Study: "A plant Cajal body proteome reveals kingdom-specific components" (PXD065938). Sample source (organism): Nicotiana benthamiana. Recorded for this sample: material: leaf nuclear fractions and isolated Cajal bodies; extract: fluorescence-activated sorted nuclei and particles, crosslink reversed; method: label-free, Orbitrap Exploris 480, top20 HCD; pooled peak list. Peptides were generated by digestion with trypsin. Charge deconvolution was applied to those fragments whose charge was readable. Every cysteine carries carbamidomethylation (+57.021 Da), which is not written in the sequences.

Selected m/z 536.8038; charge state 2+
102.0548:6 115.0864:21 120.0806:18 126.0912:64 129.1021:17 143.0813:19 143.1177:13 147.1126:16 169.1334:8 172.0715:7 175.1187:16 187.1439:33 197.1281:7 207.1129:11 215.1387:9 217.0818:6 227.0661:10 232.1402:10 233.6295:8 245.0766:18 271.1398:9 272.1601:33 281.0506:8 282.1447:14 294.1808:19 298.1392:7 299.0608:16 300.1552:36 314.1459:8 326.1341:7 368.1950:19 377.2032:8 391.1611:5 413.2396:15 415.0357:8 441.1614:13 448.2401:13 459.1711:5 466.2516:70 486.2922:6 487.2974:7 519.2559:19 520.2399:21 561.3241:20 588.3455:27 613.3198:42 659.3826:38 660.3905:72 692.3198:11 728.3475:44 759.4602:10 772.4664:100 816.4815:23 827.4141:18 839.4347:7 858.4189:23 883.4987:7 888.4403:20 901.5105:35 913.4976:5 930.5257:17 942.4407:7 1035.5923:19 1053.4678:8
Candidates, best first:
* AANGVVIATEK (confidence 0.99)
PTMs: none | Calculated mass: 1071.5924 Da | Precursor mass error: +0.6 ppm | Intensity explained: 24% | Backbone bonds with an ion: 8 of 10 | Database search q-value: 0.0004 | Order taken from the database: T9-E10
Marked peaks: 102.05 -> E immonium; 115.09 -> a2; 129.10 -> y1-H2O; 143.08 -> b2; 147.11 -> y1; 271.14 -> int. NGV; 272.16 -> y5-H2O^2+; 314.15 -> b4; 377.20 -> y3; 448.24 -> y4; 561.32 -> y5; 660.39 -> y6; 759.46 -> y7; 816.48 -> y8; 913.50 -> y9-NH3; 930.53 -> y9